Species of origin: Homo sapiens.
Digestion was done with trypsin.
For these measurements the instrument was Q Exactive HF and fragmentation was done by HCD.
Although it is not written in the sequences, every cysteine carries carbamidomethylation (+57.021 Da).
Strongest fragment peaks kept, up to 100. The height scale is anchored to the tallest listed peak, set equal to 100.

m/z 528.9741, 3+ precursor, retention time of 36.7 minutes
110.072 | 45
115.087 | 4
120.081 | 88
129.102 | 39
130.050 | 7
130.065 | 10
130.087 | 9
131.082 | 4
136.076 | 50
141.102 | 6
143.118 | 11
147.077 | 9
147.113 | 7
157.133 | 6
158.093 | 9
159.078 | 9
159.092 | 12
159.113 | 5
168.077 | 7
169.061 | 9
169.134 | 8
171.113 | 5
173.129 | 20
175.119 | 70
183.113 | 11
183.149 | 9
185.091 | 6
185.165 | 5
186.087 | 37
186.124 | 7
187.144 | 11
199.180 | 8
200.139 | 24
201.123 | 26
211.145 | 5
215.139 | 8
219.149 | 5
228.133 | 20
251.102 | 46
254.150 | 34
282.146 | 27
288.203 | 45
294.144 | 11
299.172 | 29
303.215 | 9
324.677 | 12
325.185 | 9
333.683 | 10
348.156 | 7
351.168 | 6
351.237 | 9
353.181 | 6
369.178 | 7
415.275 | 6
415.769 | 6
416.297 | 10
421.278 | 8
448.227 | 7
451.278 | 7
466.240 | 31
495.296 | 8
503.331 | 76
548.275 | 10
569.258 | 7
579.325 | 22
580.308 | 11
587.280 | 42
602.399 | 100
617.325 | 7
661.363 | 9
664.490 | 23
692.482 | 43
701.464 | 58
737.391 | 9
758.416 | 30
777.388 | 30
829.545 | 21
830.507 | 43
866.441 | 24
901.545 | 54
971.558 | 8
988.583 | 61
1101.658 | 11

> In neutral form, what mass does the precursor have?
1583.900 Da, calculated as (m/z − 1.00728) × 3.

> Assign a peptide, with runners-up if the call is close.
1) QGIANLSAEVVSLKR (confidence 99%)

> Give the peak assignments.
131.08 internal SA-CO
143.12 internal GI-CO
158.09 a2
159.08 internal SA
168.08 b2-H2O
169.06 b2-NH3
171.11 internal GI
173.13 internal LS-CO
175.12 y1
183.11 internal LS-H2O
186.09 b2
200.14 y3-NH3²⁺
201.12 internal LS
228.13 internal NL
282.15 b3-NH3
299.17 b3
303.22 y2
351.24 y6²⁺
353.18 b4-NH3
416.30 y3
451.28 y8²⁺
466.24 b5-H2O
503.33 y4
579.33 b6-H2O
580.31 b6-NH3
602.40 y5
701.46 y6
737.39 b8-H2O
830.51 y7
866.44 b9-H2O
901.55 y8
971.56 y9-NH3
988.58 y9
1101.66 y10

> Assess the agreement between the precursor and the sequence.
We calculate m/z 528.9738, so the error is +0.6 ppm.

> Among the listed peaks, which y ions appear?
y1, y2, y3, y4, y5, y6, y7, y8, y9 and y10.

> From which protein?
Nuclear factor interleukin-3-regulated protein (NFIL3, Q16649), residues 435 to 449.

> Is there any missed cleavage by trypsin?
1, C-terminal to K14.